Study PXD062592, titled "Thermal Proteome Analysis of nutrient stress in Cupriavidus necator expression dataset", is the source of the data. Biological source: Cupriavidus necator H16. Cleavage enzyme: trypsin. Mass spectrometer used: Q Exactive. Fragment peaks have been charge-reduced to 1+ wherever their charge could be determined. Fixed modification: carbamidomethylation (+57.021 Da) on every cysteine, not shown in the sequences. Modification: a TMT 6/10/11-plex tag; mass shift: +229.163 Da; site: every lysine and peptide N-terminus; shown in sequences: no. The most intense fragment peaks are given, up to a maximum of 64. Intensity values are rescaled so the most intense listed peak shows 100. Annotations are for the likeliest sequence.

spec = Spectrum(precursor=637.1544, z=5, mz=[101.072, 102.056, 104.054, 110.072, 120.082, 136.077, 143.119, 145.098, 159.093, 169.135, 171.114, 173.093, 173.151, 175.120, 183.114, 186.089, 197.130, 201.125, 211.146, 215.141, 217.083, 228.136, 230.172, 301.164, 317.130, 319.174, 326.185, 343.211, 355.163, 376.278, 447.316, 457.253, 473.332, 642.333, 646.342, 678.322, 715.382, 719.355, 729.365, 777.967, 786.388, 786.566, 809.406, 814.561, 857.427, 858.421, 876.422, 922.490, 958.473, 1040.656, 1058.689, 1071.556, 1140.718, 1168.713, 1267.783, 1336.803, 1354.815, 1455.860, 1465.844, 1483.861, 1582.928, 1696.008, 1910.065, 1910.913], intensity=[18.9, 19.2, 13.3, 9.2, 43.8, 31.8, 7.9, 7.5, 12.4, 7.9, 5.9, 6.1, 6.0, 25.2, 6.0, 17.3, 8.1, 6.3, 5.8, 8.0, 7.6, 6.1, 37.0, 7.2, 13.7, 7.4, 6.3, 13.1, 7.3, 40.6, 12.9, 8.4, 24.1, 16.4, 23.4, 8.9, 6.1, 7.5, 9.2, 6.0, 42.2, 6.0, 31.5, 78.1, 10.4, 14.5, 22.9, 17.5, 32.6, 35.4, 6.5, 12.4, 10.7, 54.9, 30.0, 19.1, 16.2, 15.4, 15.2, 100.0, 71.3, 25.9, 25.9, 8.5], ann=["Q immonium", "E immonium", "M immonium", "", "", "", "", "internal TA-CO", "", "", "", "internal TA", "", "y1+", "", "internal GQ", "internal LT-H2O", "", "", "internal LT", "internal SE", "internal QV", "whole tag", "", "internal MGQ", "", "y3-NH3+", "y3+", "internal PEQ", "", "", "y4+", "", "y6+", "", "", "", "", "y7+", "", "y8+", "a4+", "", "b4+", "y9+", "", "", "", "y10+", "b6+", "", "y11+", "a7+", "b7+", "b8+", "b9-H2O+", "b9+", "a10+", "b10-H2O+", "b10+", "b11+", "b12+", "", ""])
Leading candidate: AGVKPEQVSEVIMGQVLTAGSGQNPAR - 0.99
Modifications: only the fixed ones
Mass error: +0.8 ppm
Intensity explained: 67%
Neutral mass: 3180.736 Da
Order taken from the database: A1-K4, P5-E6, M13-V16, G22-Q23, P25-A26